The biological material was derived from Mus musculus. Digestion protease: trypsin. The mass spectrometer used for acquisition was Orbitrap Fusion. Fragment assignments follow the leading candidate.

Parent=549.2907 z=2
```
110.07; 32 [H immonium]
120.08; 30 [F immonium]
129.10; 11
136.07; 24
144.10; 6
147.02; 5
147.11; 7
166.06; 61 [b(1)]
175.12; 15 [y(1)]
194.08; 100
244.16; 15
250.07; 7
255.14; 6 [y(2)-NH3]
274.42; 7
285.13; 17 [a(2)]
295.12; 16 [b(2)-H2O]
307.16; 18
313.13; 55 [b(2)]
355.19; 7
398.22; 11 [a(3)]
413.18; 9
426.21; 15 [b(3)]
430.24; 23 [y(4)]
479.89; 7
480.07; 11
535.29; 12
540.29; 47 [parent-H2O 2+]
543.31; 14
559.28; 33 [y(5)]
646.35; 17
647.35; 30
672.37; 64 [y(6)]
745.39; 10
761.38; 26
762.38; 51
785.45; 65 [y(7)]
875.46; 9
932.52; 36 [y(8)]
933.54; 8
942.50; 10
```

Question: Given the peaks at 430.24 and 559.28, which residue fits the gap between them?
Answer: A gap of 129.04 fits glutamate (E), residue mass 129.04.

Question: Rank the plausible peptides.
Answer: [Formyl]-HFLIETGPR (0.90)

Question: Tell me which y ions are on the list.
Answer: y1, y4, y5, y6, y7 and y8.